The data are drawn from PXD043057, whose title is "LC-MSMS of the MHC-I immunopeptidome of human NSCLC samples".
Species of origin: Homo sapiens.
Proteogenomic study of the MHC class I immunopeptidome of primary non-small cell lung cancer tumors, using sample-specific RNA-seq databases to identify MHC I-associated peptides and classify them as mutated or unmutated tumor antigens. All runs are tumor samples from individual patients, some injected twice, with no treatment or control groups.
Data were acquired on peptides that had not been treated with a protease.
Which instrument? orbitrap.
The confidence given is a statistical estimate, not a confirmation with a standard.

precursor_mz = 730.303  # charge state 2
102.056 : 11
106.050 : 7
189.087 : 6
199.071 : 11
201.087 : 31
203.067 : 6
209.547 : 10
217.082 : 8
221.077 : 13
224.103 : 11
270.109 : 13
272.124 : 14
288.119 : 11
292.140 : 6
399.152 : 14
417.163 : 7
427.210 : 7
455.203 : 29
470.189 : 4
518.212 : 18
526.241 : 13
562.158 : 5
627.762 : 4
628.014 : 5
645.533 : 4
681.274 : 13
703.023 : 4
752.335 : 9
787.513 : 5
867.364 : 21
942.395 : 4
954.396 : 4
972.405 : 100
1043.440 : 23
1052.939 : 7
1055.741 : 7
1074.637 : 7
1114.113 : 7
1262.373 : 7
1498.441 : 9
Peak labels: y9 at 972.41, internal AE at 201.09, internal PGHY at 455.20, y10 at 1043.44, y5 at 518.21, internal AEA at 272.12, b4-H2O at 399.15, b3-H2O at 270.11, y6 at 681.27, y2 at 221.08, b2-H2O at 199.07, b3 at 288.12, a1 at 102.06, b2 at 217.08, b4 at 417.16, y1 at 106.05, y2-H2O at 203.07, internal PGH at 292.14, a2 at 189.09, b9 at 942.40, y9-H2O at 954.40, b5-H2O at 470.19
Assignment: ESAEAPGHYPAEDS - 99%
Modifications: none
Formula: C61H86N16O26
Bonds covered: 8 of 13
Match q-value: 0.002
Order not shown by the fragments: E1-S2, P6-H8, P10-E12